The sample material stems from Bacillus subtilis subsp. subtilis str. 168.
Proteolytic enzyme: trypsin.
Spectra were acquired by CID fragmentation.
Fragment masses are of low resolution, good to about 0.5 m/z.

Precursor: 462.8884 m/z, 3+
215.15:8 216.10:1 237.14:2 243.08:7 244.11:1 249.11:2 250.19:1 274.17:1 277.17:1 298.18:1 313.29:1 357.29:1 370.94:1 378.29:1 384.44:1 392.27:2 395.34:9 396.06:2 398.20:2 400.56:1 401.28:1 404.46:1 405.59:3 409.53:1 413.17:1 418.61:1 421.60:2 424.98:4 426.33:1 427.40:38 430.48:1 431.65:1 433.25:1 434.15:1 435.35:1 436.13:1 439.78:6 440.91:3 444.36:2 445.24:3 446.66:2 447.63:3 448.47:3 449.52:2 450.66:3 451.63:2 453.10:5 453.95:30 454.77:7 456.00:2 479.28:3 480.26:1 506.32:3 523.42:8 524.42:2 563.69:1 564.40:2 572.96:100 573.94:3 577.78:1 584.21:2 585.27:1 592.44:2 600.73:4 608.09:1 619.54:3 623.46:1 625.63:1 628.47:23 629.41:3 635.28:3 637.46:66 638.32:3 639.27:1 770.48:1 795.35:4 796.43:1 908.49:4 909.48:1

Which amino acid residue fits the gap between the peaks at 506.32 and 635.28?
The residue matching the gap of 128.96 is glutamate (E), residue mass 129.04.

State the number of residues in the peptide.
Length: 11 residues.

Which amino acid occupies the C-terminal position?
K, that is, lysine.

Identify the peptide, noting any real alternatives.
IEVHIC[Carbamidomethyl]EQC[Carbamidomethyl]AK [secure]

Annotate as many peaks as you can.
215.15 -> a2 | 243.08 -> b2 | 398.20 -> y6++ | 479.28 -> b4 | 480.26 -> b4 M+1 | 506.32 -> y4 | 523.42 -> y8++ | 572.96 -> y9++ | 628.47 -> y10-H2O++ | 635.28 -> y5 | 637.46 -> y10++ | 795.35 -> y6 | 796.43 -> y6 M+1 | 908.49 -> y7 | 909.48 -> y7 M+1